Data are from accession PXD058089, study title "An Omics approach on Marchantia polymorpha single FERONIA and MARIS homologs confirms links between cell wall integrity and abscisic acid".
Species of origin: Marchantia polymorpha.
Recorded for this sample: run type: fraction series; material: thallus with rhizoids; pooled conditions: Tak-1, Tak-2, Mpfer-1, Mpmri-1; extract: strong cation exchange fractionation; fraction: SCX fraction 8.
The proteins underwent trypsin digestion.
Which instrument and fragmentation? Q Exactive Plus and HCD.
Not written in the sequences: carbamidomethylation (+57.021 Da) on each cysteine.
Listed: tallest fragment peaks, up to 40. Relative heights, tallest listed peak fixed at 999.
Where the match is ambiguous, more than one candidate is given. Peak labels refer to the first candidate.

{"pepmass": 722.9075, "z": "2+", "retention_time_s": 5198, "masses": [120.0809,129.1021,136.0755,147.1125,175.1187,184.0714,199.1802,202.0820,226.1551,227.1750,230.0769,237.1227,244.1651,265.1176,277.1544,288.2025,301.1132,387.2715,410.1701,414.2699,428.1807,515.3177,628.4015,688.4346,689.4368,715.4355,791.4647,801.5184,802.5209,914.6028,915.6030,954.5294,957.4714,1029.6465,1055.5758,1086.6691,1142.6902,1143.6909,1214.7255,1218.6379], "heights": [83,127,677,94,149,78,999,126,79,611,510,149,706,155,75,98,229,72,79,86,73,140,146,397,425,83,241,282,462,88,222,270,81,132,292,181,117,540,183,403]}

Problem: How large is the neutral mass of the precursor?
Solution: By the relation M = (m/z − 1.00728) × 2, M is 1443.800 Da.

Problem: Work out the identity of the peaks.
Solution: y1 +K 147.1125, y2 +P 244.1651, y4 +GI 414.2699, y5 +T 515.3177, y6 +L 628.4015, y7 +Y 791.4647, y8 +Y 954.5294, y9 +T 1055.5758, y10 +Y 1218.6379, b2 +LL 227.1750, y1-18 129.1021, y2-18 226.1551, a2 199.1802, int. YT-28 237.1227, int. YT 265.1176, int. LY 277.1544, int. YTY-18 410.1701, int. YTY 428.1807, imm. Y 136.0755

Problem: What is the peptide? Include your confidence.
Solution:
1) LLYTYYLTGIPK (0.99)